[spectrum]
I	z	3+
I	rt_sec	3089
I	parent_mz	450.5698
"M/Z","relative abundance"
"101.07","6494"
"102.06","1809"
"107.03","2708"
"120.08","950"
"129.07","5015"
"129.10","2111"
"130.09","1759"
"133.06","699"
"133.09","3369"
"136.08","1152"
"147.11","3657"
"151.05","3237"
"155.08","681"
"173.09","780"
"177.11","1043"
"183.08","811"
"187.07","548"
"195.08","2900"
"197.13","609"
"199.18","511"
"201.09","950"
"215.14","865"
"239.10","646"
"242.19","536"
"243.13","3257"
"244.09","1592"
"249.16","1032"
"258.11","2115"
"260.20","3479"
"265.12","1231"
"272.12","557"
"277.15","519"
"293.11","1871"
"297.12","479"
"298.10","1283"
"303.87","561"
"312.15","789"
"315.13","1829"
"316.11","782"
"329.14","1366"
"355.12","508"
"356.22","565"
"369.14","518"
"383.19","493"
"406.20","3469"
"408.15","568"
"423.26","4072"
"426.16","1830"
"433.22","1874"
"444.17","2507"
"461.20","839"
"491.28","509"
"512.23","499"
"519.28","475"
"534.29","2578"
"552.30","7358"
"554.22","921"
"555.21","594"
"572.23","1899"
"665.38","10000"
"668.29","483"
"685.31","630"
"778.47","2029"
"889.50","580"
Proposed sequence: GAEADQIIEYLK (0.99)
Error: +0.1 ppm; Share of listed intensity explained: 78%; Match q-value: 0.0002; From protein: Aminoacyl tRNA synthase complex-interacting multifunctional protein 1 (AIMP1, Q12904); Stretches of unproven order: G1-A2
Matched peaks: 101.07 a2; 102.06 imm(E); 129.07 b2; 129.10 y1-H2O; 130.09 y1-NH3; 136.08 imm(Y); 147.11 y1; 173.09 int(AE-CO); 183.08 int(AE-H2O); 187.07 int(AD); 201.09 int(AE); 215.14 int(IE-CO); 242.19 y2-H2O; 243.13 int(IE); 244.09 int(DQ); 249.16 int(YL-CO); 258.11 b3; 260.20 y2; 265.12 int(EY-CO); 272.12 int(AEA); 277.15 int(YL); 293.11 int(EY); 298.10 int(EAD-H2O); 315.13 int(ADQ); 316.11 int(EAD); 329.14 b4; 356.22 int(IIE); 406.20 int(IEY); 423.26 y3; 426.16 b5-H2O; 444.17 b5; 519.28 int(IIEY); 534.29 y4-H2O; 552.30 y4; 554.22 b6-H2O; 555.21 b6-NH3; 572.23 b6; 665.38 y5; 668.29 b7-NH3; 685.31 b7; 778.47 y6; 889.50 y7-NH3

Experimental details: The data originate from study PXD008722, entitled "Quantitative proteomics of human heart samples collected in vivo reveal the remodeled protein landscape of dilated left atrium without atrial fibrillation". In terms of species, the sample is from Homo sapiens. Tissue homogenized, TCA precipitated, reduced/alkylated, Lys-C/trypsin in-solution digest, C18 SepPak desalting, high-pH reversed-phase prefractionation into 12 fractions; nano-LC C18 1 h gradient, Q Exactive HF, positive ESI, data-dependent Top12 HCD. The sample: material: right atrium biopsy; clinical group: mitral valve regurgitation; fraction: 9. Digestion was done with trypsin. The spectra were recorded with HCD fragmentation.